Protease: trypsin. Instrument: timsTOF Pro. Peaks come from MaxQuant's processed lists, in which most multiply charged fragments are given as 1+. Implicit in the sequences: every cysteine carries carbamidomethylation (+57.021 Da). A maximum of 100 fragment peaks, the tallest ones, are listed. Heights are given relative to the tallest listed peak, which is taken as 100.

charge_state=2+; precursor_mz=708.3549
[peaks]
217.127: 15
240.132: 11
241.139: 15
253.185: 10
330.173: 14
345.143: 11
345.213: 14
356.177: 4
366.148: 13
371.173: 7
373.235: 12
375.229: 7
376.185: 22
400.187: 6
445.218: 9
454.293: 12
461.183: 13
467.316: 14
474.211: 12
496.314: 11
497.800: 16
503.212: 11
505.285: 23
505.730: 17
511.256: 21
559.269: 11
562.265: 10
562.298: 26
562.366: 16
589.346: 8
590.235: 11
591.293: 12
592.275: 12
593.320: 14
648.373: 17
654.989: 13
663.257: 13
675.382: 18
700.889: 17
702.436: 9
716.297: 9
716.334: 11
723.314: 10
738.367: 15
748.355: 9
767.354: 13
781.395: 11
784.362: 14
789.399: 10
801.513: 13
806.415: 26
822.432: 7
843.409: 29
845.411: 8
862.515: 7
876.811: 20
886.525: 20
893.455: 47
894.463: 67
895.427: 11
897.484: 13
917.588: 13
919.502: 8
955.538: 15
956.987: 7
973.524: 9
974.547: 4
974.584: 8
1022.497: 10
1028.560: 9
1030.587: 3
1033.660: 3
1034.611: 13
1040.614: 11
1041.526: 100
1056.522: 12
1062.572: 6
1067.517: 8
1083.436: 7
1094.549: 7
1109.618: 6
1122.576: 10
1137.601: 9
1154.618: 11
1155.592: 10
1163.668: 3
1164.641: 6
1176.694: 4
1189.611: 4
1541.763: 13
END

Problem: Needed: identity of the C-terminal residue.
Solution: K (lysine).

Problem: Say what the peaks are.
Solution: 562.298 (y(5)), 675.382 (y(6) +L), 806.415 (y(7) +M), 893.455 (y(8) +S), 376.185 (b(3) +DFI), 789.399 (y(7)-NH3), 592.275 (b(5)-H2O), 723.314 (b(6)-H2O)

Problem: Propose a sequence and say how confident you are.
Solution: DFIFSMLGMVQK
Certainty: confident, 99%
Alternatives: none close